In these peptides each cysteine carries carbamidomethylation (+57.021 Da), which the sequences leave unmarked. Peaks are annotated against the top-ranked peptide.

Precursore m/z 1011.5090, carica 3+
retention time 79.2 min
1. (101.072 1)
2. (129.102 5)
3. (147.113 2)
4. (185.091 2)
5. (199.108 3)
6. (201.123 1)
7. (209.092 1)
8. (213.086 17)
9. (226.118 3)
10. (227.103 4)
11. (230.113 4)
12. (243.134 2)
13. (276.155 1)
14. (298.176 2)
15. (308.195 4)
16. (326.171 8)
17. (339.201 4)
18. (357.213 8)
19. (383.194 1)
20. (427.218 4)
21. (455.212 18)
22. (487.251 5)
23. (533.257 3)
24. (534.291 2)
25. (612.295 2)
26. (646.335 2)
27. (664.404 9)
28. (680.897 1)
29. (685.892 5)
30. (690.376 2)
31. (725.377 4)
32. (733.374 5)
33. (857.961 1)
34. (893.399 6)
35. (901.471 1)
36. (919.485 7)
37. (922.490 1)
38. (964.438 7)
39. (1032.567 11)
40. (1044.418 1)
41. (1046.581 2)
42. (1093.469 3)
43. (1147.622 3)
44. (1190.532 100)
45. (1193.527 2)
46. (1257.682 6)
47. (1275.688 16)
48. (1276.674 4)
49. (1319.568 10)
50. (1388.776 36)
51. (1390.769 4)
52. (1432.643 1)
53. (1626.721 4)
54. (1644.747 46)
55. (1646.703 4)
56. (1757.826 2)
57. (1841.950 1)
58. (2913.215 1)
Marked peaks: immonium Q = 101.072, y1-18 = 129.102, y1 = 147.113, internal PD-28 = 185.091, internal VT = 201.123, internal PD = 213.086, b2-18 = 226.118, b2-17 = 227.103, internal TQ = 230.113, internal IE = 243.134, y2 = 276.155, internal LPP = 308.195, internal IPD = 326.171, b3-18 = 339.201, b3 = 357.213, internal PEGV = 383.194, internal PDIE = 455.212, y4 = 533.257, b5-17 = 534.291, internal PEGVTQ = 612.295, y5 = 646.335, b6 = 664.404, b13-18^2 = 685.892, y6 = 733.374, y7 = 893.399, y8 = 964.438, b10 = 1046.581, y9 = 1093.469, b11 = 1147.622, y10 = 1190.532, b12-18 = 1257.682, b12 = 1275.688, y11 = 1319.568, b13 = 1388.776, y12 = 1432.643, y14-18 = 1626.721, y14 = 1644.747, y15 = 1757.826
Best match: DKLPPLPEGVTQIPDIEPEACSLEQEK (99%)
Modifications: only the fixed ones
Chemical formula: C132H214N32O47S
Explained intensity: 85%
Bonds covered: 17 of 26
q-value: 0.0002
Stretches of unproven order: D1-L3, P4-L6, P7-V10, P14-D15, E24-Q25

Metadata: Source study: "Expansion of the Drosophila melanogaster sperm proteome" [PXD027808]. Species: Drosophila melanogaster. Sample details: strain: w1118; material: sperm from seminal vesicles; time: 7 days old; medium: cornmeal medium. The proteins were cleaved with trypsin. What were the spectra measured on? Q Exactive.